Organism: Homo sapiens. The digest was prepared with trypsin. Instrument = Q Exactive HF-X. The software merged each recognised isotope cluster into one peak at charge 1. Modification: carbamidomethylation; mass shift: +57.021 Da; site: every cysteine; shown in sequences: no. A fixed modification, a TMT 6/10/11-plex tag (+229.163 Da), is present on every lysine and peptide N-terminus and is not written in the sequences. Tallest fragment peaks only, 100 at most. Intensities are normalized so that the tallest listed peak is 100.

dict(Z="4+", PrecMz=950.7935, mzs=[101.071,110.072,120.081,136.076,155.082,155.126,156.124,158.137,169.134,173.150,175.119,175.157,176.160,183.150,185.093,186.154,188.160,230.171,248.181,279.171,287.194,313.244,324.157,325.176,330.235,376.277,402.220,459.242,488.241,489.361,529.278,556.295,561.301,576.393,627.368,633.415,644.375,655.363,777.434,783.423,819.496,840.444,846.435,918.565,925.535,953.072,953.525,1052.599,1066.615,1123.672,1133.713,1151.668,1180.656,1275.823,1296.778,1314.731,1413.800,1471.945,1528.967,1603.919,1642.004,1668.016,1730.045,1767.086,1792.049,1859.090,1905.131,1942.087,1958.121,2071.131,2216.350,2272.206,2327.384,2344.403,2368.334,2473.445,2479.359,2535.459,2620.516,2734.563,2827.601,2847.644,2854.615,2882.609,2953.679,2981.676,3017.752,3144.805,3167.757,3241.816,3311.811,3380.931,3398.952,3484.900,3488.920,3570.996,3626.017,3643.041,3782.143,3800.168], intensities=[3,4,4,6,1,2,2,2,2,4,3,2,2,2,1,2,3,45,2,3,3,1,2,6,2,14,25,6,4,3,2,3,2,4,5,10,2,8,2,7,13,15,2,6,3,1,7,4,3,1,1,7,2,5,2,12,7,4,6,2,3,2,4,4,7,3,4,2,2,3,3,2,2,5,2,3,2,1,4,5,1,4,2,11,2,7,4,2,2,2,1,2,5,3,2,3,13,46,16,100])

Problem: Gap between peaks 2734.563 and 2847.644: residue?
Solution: The spacing comes out at 113.081. That corresponds to leucine or isoleucine (L/I), residue mass 113.084.

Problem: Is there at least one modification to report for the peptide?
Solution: None.

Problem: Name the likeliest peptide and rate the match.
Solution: GDGPVQGIINFEQKESNGPVKVWGSIK (99%)

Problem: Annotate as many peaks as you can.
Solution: y1 +K (376.277) | y2 +I (489.361) | y3 +S (576.393) | y4 +G (633.415) | y5 +W (819.496) | y6 +V (918.565) | y7 +K (1275.823) | y9 +PV (1471.945) | y10 +G (1528.967) | y12 +SN (1730.045) | y13 +E (1859.090) | y14 +K (2216.350) | y15 +Q (2344.403) | y16 +E (2473.445) | y17 +F (2620.516) | y18 +N (2734.563) | y19 +I (2847.644) | y21 +GI (3017.752) | y25 (3398.952) | b1 +G (287.194) | b2 +D (402.220) | b3 +G (459.242) | b4 +P (556.295) | b5 +V (655.363) | b6 +Q (783.423) | b7 +G (840.444) | b8 +I (953.525) | b9 +I (1066.615) | b10 +N (1180.656) | b14 (1942.087) | b15 +E (2071.131) | b17 +SN (2272.206) | b21 (2882.609) | b22 +V (2981.676) | b23 +W (3167.757) | b25 +GS (3311.811) | y15-NH3 (2327.384) | y25-H2O (3380.931) | a5 (627.368) | a8 (925.535) | a21 (2854.615) | a22 (2953.679) | parent (3800.168) | immonium Q (101.071) | immonium F (120.081) | whole tag (230.171)

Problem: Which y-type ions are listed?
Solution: y1, y2, y3, y4, y5, y6, y7, y9, y10, y12, y13, y14, y15, y16, y17, y18, y19, y21 and y25.

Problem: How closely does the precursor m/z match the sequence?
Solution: Error in ppm: +0.1 (calculated m/z 950.7934).